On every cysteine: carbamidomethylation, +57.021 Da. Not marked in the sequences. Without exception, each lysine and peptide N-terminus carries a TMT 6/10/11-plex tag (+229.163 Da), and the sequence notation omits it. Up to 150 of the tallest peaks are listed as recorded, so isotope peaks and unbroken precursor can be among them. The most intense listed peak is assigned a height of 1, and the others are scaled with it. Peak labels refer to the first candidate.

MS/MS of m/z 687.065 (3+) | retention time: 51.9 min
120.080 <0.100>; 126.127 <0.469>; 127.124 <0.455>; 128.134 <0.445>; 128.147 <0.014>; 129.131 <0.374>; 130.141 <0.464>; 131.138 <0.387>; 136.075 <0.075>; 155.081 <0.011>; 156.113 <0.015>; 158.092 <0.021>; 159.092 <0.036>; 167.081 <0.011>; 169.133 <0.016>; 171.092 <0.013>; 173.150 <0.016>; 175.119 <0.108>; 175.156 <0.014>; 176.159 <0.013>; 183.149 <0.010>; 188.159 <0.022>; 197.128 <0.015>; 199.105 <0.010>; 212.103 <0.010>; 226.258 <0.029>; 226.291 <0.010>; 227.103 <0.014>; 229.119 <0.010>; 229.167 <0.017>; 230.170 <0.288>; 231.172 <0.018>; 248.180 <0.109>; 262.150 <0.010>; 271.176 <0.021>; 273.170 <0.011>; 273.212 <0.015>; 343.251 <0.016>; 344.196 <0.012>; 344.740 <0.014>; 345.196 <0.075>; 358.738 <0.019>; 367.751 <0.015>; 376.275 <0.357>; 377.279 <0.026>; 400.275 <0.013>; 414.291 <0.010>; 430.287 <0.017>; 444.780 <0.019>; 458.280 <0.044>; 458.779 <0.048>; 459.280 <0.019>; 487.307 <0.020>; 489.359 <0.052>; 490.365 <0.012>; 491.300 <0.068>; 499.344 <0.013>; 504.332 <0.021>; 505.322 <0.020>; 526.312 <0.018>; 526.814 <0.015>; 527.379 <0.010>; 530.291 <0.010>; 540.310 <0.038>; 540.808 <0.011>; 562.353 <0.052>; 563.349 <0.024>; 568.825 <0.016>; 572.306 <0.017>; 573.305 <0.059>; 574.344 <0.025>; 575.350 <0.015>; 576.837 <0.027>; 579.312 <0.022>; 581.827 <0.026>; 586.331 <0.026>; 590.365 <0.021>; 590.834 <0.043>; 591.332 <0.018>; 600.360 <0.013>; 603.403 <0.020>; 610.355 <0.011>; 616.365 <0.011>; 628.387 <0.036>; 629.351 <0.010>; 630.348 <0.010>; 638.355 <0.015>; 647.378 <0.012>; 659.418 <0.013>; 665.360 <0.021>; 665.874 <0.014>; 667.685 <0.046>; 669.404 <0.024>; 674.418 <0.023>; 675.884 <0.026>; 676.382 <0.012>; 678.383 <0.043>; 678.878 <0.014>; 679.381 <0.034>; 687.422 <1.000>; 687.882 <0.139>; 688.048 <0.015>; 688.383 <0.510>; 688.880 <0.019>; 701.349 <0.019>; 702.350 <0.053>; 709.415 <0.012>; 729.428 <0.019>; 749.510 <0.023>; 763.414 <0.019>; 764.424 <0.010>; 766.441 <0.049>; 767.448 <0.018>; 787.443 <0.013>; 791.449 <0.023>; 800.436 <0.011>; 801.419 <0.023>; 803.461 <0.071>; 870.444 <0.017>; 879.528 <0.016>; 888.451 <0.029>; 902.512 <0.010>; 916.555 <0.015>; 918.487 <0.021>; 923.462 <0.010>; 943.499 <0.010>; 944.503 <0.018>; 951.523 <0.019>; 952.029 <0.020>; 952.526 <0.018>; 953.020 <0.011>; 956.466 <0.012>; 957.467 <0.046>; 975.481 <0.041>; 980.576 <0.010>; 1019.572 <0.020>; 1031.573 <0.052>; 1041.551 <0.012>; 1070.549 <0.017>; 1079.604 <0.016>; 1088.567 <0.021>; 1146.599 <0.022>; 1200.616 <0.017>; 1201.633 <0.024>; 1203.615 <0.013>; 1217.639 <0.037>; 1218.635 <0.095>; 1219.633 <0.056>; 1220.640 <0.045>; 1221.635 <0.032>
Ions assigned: 376.275 is y1 +K | 562.353 is y2 +W | 709.415 is y3 +F | 766.441 is y4 +G | 879.528 is y5 +L | 980.576 is y6 +T | 358.738 is b2 2+ +KE | 916.555 is b4 +AE | 458.779 is b4 2+ | 1079.604 is b5 +Y | 540.310 is b5 2+ | 590.834 is b6 2+ +T | 647.378 is b7 2+ +L | 675.884 is b8 2+ +G | 273.170 is y2-NH3 2+ | 581.827 is b6-H2O 2+ | 120.080 is imm F | 136.075 is imm Y | 159.092 is imm W | 230.170 is tag ion | 126.127 is reporter | 127.124 is reporter | 128.134 is reporter | 129.131 is reporter | 130.141 is reporter | 131.138 is reporter | 231.172 is tag ion iso1 | 377.279 is y1 iso1 | 459.280 is b4 2+ iso1 | 540.808 is b5 2+ iso1 | 591.332 is b6 2+ iso1 | 676.382 is b8 2+ iso1 | 767.448 is y4 iso1
First choice: KEAEYTLGFWK [99%]
Chemical formula: C90[13C]12H154N17[15N]3O24 | Calculated monoisotopic mass: 2058.1758 Da | Cleavages seen: 8 of 10 | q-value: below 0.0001 | Taxon: Homo sapiens | Observed mass: 2058.173 Da

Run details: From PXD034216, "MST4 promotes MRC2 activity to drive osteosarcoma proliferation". Source species: Homo sapiens. Sample conditions: strain: SaOS-2; material: osteosarcoma cells; tmt mix: MST4 overexpression and empty vector control, three replicates each. The protein sample was treated with trypsin for digestion. Instrument: Orbitrap Fusion; fragmentation: HCD.